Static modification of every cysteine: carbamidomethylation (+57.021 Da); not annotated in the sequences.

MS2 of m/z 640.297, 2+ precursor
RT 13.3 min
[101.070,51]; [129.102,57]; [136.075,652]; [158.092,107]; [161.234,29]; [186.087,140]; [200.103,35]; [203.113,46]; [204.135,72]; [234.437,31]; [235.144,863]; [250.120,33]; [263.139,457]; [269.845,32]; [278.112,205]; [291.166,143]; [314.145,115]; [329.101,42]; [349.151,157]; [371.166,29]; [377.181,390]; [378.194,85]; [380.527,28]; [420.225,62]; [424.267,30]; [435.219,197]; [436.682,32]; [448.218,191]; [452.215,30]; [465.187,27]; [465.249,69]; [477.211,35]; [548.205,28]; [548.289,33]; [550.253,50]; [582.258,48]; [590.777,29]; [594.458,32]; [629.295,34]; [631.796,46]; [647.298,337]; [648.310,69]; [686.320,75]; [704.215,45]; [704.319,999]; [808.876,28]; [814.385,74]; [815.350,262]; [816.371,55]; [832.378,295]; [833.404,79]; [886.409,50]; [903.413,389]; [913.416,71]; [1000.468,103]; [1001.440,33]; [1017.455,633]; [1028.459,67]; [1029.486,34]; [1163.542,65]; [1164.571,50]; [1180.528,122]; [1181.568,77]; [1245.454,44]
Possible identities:
- VYNAQGPN[+0.9840]GSSGK | 0.99
Mods: deamidation on N8; Calculated mass: 1278.5840 Da; Intensity explained: 82%; Bond coverage: 11 of 12; From protein: Ras-related protein Rab-27B (RAB27B, O00194); Protein positions: 52-64; Order taken from the database: G12-K13
Annotated peaks: 704.319 (y8); 235.144 (a2); 136.075 (immonium Y); 1017.455 (y11); 263.139 (b2); 377.181 (b3); 903.413 (y10); 647.298 (y7); 832.378 (y9); 815.350 (y9-17); 278.112 (internal YN); 435.219 (y5); 448.218 (b4); 349.151 (internal YNA); 291.166 (y3); 186.087 (internal NA); 1180.528 (y12); 314.145 (internal NAQ); 158.092 (internal NA-28); 378.194 (y4); 204.135 (y2); 420.225 (a4); 129.102 (y1-18); 101.070 (immonium Q); 550.253 (y6); 582.258 (y12-17^2); 200.103 (internal AQ); 477.211 (internal YNAQ); 629.295 (y7-18); 250.120 (internal YN-28); 452.215 (y10^2); 371.166 (internal NAQG)

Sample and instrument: Biological source: Homo sapiens. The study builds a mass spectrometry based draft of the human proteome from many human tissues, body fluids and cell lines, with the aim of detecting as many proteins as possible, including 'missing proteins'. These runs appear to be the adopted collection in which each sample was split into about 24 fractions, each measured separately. MS2 fragmentation method: HCD.